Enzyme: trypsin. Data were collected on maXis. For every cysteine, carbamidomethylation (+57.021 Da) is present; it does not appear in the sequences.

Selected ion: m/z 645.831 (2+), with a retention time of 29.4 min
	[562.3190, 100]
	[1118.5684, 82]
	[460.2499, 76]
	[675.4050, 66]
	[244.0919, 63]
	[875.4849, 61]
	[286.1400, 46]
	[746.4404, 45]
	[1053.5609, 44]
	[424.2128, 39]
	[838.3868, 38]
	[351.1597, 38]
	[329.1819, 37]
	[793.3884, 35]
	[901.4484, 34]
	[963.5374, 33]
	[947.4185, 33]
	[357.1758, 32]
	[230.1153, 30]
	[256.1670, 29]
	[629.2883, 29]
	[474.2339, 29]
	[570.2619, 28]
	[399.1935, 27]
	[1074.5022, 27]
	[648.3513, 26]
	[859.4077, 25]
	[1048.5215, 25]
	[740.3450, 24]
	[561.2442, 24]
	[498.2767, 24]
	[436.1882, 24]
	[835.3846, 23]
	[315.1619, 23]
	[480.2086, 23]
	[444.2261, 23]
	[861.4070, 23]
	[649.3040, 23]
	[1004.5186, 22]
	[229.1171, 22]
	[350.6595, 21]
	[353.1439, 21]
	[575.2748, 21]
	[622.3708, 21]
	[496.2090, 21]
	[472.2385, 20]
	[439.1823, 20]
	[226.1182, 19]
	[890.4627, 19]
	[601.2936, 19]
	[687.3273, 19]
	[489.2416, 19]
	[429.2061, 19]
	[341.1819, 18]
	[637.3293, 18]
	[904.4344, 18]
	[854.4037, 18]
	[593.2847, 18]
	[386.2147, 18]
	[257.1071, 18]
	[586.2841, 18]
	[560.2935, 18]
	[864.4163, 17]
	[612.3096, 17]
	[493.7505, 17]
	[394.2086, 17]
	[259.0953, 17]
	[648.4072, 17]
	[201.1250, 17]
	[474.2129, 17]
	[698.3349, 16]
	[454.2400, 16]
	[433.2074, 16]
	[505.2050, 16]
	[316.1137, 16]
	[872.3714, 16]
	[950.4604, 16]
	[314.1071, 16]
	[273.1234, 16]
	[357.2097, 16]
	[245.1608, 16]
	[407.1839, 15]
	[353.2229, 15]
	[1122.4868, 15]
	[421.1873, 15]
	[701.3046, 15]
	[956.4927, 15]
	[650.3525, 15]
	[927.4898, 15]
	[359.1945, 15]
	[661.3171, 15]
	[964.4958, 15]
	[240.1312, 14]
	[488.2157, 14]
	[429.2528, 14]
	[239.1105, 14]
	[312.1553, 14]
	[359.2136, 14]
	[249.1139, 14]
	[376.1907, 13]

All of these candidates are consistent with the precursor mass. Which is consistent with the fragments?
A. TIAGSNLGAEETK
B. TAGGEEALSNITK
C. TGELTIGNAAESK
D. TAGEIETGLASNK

Candidate B. Tally of matched b and y ions: 0 for A, 7 for B, 1 for C and 4 for D.

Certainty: very strong
Assigned peaks: b3 = 230.1153 | y5 = 562.3190 | y6 = 675.4050 | y7 = 746.4404 | y8 = 875.4849 | y9 = 1004.5186 | y11 = 1118.5684